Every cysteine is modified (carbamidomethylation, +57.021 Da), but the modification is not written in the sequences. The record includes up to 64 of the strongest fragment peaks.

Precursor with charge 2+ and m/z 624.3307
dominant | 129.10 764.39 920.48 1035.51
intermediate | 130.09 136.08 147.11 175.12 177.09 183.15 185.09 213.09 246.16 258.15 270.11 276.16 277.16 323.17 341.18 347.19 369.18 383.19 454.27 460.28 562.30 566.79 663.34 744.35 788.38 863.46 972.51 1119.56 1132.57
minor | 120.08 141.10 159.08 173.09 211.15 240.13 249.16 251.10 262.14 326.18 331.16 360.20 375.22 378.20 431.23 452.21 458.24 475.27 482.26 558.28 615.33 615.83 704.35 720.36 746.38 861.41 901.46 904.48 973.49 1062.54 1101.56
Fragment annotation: 129.10 [y1-H2O] | 130.09 [y1-NH3] | 147.11 [y1] | 258.15 [y2-H2O] | 276.16 [y2] | 347.19 [y3] | 431.23 [b5] | 460.28 [y4] | 558.28 [y5-NH3] | 615.33 [precursor-H2O++] | 615.83 [precursor-H2O++ isotope] | 704.35 [y6] | 788.38 [b8] | 904.48 [y8] | 972.51 [b10] | 1062.54 [y10] | 1101.56 [b11] | 1119.56 [y11]
Sequences that fit:
1) KGGTSIEDLAEK: firm, 99%
Mass error: +5.1 ppm
Bond coverage: 9 of 11
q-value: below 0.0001
Measured neutral mass: 1246.647 Da
Order taken from the database: G3-T4, E7-D8

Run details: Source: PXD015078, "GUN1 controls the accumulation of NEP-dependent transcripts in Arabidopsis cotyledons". The sample is from Arabidopsis thaliana. The enzyme used for digestion was trypsin. Instrument used: Q Exactive.